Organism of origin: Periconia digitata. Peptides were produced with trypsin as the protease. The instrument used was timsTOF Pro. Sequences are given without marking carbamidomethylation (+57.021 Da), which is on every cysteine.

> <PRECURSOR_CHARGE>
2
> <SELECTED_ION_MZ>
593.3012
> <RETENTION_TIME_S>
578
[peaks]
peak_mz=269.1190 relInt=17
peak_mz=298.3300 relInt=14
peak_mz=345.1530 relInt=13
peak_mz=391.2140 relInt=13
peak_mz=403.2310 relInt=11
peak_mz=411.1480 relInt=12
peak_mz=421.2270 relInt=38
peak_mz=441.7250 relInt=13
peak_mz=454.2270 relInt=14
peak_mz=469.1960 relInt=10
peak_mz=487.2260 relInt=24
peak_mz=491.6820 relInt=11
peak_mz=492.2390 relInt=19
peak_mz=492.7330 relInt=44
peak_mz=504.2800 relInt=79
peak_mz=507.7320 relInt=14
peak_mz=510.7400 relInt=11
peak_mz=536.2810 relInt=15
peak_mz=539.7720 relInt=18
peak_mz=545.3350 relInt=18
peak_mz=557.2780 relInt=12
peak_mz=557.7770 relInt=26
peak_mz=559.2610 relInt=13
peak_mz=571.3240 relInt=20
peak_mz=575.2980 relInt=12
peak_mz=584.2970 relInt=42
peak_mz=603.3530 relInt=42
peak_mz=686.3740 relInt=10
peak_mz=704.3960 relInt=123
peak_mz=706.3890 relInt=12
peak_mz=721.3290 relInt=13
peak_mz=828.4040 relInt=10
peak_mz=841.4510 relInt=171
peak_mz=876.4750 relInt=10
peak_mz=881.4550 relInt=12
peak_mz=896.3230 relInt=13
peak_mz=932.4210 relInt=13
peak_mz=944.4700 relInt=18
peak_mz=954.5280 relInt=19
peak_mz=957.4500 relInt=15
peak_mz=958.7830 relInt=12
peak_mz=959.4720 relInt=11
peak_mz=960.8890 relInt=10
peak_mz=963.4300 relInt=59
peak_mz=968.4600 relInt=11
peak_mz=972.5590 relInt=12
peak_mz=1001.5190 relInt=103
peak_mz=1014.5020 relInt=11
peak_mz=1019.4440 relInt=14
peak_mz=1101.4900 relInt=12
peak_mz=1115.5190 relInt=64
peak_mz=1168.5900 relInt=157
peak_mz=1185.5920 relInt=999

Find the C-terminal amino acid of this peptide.
Residue: arginine (R).

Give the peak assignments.
504.28 y4
603.35 y5
704.40 y6
841.45 y7
421.23 y7 2+
557.78 y9 2+
345.15 b3
441.73 b8 2+
686.37 y6-H2O
492.24 y8-H2O 2+
492.73 y8-NH3 2+
584.30 p-H2O 2+
1185.59 p

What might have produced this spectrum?
1. ALCHTVVTER: very strong, 99%

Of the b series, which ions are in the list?
b3 and b8.

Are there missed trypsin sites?
None present.